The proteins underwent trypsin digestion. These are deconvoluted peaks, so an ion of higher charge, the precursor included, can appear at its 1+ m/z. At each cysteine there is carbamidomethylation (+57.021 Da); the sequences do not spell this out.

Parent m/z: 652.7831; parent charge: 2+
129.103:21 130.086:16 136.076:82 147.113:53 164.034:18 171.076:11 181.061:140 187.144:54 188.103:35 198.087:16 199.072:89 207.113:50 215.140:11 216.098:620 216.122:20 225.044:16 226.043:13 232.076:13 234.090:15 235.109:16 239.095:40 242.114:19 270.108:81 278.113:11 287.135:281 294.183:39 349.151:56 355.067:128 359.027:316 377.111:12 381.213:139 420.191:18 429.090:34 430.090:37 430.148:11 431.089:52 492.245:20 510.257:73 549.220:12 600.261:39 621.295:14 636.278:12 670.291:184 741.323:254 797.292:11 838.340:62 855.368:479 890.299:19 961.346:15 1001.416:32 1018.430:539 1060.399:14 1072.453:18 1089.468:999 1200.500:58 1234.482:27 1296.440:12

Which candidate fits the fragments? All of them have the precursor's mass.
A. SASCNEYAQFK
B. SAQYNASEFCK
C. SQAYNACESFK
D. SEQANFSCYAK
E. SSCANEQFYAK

Chosen: C (SQAYNACESFK). Matches among the b and y ions: 2 for A, 6 for B, 11 for C, 2 for D and 2 for E.

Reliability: very high, 99%
Peak assignments:
m/z 129.103: y1-18
m/z 130.086: y1-17
m/z 136.076: imm(Y)
m/z 147.113: y1
m/z 188.103: a2
m/z 198.087: b2-18
m/z 199.072: b2-17
m/z 207.113: AY-28 internal
m/z 216.098: b2
m/z 232.076: AC internal
m/z 235.109: AY internal
m/z 270.108: b3-17
m/z 278.113: YN internal
m/z 287.135: b3
m/z 294.183: y2
m/z 349.151: AYN internal
m/z 377.111: CES internal
m/z 381.213: y3
m/z 420.191: AYNA internal
m/z 492.245: y4-18
m/z 510.257: y4
m/z 600.261: y10-18^2
m/z 670.291: y5
m/z 741.323: y6
m/z 838.340: y7-17
m/z 855.368: y7
m/z 1018.430: y8
m/z 1089.468: y9
m/z 1200.500: y10-17